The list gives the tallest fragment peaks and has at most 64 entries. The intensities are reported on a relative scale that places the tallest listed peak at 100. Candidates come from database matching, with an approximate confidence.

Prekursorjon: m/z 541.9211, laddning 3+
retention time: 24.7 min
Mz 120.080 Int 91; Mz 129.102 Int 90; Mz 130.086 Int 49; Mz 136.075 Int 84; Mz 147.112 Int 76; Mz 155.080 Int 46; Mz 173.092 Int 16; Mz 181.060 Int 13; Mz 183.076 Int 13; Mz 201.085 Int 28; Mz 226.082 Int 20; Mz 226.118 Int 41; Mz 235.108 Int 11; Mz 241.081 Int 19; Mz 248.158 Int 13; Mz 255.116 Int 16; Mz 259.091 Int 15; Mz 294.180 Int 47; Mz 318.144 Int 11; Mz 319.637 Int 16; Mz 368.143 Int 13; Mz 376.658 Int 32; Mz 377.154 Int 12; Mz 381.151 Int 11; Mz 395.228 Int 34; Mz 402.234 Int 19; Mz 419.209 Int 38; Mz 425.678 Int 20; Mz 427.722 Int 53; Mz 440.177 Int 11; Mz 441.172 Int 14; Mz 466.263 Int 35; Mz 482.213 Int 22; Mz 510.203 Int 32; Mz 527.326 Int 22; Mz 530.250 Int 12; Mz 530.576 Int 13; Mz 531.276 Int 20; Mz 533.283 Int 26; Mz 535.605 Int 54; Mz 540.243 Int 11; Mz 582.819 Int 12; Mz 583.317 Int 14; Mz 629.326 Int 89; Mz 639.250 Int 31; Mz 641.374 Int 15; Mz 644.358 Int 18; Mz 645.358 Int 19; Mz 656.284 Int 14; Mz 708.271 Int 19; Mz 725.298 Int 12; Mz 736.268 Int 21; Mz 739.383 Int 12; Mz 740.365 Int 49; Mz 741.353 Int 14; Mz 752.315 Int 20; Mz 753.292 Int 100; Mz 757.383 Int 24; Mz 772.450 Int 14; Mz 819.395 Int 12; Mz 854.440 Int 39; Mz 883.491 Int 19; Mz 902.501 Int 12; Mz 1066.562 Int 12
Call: QNFHENPQYATFK
Probability: 99%
Modified residues: none; Chemical formula: C74H102N20O22; Theoretical neutral mass: 1622.7478 Da; Error: -3.9 ppm; Intensity explained: 68%; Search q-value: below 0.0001; Taxon: Caenorhabditis elegans; Observed mass: 1622.741 Da; Order taken from the database: Q1-N6
Peak assignments: 120.080 -> Imm-F; 129.102 -> y1-18; 130.086 -> y1-17; 136.075 -> Imm-Y; 147.112 -> y1; 155.080 -> internal-AT-18; 173.092 -> internal-AT; 226.082 -> b2-17; 226.118 -> internal-PQ; 235.108 -> internal-YA; 255.116 -> b4-18^2; 294.180 -> y2; 319.637 -> b5-18^2; 376.658 -> b6-18^2; 377.154 -> b6-17^2; 381.151 -> internal-HEN; 395.228 -> y3; 419.209 -> y7-17^2; 425.678 -> b7-17^2; 427.722 -> y7^2; 466.263 -> y4; 510.203 -> b4-17; 629.326 -> y5; 639.250 -> b5-17; 740.365 -> y6-17; 752.315 -> b6-18; 753.292 -> b6-17; 757.383 -> y6; 854.440 -> y7

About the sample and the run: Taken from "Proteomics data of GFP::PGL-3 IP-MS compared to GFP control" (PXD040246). The sample is from Caenorhabditis elegans. The digest was prepared with trypsin. The instrument in this experiment was Orbitrap Exploris 480; ions were fragmented by HCD.